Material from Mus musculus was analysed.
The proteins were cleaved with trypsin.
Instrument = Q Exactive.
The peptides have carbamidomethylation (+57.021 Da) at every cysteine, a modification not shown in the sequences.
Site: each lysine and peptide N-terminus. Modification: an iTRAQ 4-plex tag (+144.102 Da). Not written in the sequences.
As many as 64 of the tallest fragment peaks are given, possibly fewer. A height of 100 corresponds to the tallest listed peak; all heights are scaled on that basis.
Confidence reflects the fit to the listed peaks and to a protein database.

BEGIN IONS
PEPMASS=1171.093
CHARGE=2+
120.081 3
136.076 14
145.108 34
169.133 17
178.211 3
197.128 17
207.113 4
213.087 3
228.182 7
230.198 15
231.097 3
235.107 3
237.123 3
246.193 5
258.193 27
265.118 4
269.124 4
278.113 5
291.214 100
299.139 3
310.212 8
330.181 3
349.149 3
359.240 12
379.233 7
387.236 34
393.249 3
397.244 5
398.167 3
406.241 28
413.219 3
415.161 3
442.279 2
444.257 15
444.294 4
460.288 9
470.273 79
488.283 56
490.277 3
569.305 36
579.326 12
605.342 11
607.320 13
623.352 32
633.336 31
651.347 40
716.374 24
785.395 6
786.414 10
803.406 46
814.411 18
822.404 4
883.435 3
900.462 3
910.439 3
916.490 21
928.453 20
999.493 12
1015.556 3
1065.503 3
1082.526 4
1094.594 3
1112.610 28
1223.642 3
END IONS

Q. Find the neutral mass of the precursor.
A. It comes to 2340.171 Da, via (m/z − 1.00728) × 2.

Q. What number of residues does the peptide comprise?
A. The peptide has 17 residues.

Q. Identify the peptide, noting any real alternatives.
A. LETYYNATEPVISFYDK
Certainty: 0.99
Lower-ranked matches: none

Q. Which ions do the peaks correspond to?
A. [(120.081, "imm(F)"), (136.076, "imm(Y)"), (145.108, "tag ion"), (169.133, "internal-PV-CO"), (197.128, "internal-PV"), (207.113, "internal-SF-CO"), (213.087, "internal-ET-H2O"), (230.198, "a1"), (231.097, "internal-ET"), (235.107, "internal-SF"), (237.123, "internal-TY-CO"), (258.193, "b1"), (265.118, "internal-TY"), (278.113, "internal-YN"), (291.214, "y1"), (310.212, "internal-PVI"), (349.149, "internal-YNA"), (359.240, "a2"), (387.236, "b2"), (397.244, "internal-PVIS"), (406.241, "y2"), (460.288, "a3"), (470.273, "b3-H2O"), (488.283, "b3"), (569.305, "y3"), (623.352, "a4"), (633.336, "b4-H2O"), (651.347, "b4"), (716.374, "y4"), (785.395, "y5-H2O"), (786.414, "a5"), (803.406, "y5"), (814.411, "b5"), (900.462, "a6"), (910.439, "b6-H2O"), (916.490, "y6"), (928.453, "b6"), (999.493, "b7"), (1015.556, "y7"), (1082.526, "b8-H2O"), (1094.594, "y8-H2O"), (1112.610, "y8"), (1223.642, "y9-H2O")]

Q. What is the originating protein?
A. Adenylate kinase isoenzyme 1 (Ak1, Q9R0Y5), residues 150 to 166.